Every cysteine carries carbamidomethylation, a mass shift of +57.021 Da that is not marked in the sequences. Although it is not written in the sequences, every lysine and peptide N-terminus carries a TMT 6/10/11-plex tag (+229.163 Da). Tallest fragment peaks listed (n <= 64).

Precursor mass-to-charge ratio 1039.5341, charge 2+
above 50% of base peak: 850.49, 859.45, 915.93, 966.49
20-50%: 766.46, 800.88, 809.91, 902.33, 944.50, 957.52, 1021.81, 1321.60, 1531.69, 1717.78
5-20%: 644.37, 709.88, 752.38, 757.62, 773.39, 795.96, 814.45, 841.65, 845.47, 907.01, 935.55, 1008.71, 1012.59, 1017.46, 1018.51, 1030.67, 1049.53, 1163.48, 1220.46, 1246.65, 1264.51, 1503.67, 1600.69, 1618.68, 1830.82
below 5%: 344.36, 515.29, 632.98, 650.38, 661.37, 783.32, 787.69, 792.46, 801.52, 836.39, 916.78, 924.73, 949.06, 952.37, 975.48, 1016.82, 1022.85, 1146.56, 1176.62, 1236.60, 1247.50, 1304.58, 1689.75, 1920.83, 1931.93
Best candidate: REEEEFNTGPLSVLTQ [very high, 99%]
Modifications: only the fixed ones
Mass error: +0.3 ppm
Share of listed intensity explained: 78%
Source protein: Small nuclear ribonucleoprotein Sm D2 (SNRPD2, P62316)
Residues: 19-34
Protein's organism: Homo sapiens
Specificity: one end was not made by the enzyme
Residues the ladder does not order: R1-E2, P10-L11
Fragment annotation:
* 515.29 = b2
* 644.37 = b3
* 661.37 = b9(2+)
* 766.46 = b11(2+)
* 773.39 = b4
* 800.88 = b12-18(2+)
* 809.91 = b12(2+)
* 814.45 = y8
* 850.49 = b13-18(2+)
* 859.45 = b13(2+)
* 902.33 = b5
* 915.93 = b14(2+)
* 957.52 = b15-18(2+)
* 966.49 = b15(2+)
* 1012.59 = y10-17
* 1030.67 = precursor-18(2+)
* 1049.53 = b6
* 1146.56 = b7-17
* 1163.48 = b7
* 1176.62 = y11
* 1236.60 = a8
* 1246.65 = b8-18
* 1264.51 = b8
* 1304.58 = b9-17
* 1321.60 = b9
* 1503.67 = a11
* 1531.69 = b11
* 1600.69 = b12-18
* 1618.68 = b12
* 1689.75 = a13
* 1717.78 = b13
* 1830.82 = b14
* 1931.93 = b15

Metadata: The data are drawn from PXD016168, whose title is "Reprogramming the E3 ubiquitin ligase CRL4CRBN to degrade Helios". This one is from Homo sapiens. Conditions of this sample: run type: fraction series; strain: Jurkat; material: cells; health: T-cell acute lymphoblastic leukemia cell line; time: 4 hours; tmt channels: vehicle (DMSO) x3, ALV1 1 µM, ALV2 1 µM; fraction: 3. The protease used was trypsin. Instrument and fragmentation method: Orbitrap Fusion Lumos, CID. Expect fragment mass errors of up to 0.5 m/z.